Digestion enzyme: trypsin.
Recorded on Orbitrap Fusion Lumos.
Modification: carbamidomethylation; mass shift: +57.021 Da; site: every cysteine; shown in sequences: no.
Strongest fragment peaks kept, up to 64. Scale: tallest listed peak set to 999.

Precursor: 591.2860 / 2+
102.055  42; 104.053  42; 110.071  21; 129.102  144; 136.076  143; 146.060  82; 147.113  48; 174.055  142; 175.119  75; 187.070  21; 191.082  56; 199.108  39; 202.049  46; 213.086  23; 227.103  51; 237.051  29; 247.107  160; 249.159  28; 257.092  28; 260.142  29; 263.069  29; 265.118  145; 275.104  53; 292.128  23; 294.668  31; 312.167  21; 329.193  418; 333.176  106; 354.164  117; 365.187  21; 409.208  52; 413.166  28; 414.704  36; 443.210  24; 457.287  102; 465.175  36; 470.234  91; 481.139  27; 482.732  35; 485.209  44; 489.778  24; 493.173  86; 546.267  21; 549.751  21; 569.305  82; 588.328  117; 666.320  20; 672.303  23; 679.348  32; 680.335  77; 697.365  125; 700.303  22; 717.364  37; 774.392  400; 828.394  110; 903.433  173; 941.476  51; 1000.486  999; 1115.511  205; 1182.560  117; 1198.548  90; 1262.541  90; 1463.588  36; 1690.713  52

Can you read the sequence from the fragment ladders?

The precursor at m/z 591.2860 with charge 2+ has a neutral mass of 1180.557 Da.

Reading the y ions from the C-terminus, with water plus a proton (19.018) as the start:
y1 147.113: +128.095 = K
y(n) 333.176: +186.063 = a gap (could be W, or A + D, or E + G, in either order)
y(n) 470.234: +137.058 = H
y(n) 569.305: +99.071 = V
y(n) 697.365: +128.060 = Q
y(n) 828.394: +131.029 = M
y(n) 941.476: +113.082 = L/I
Delta mass, final y ion to intact peptide (MH+): 240.09 = an unread stretch

Stepping through the b ions from the N-terminus, beginning from a proton (1.007):
b(n) 354.164: +353.157 = an unread stretch
b(n) 485.209: +131.045 = M

Together the steps give [gap 240.09]LMQVH[gap 186.063]K, with each open stretch written as its mass. Mass does not tell L from I, so L stands for either.

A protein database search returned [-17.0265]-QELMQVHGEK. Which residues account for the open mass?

240.09 = [-17.0265]-QE (calculated 240.075)
186.063 = GE (calculated 186.064)
Calculated mass 1180.555 Da; observed 1180.557 Da.

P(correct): 0.99
Annotated peaks:
102.055,imm. E
104.053,imm. M
110.071,imm. H
129.102,y1-H2O
147.113,y1
213.086,a2
333.176,y3
354.164,b3
414.704,y7²⁺
470.234,y4
485.209,b4
569.305,y5
679.348,y6-H2O
680.335,y6-NH3
697.365,y6
828.394,y7
941.476,y8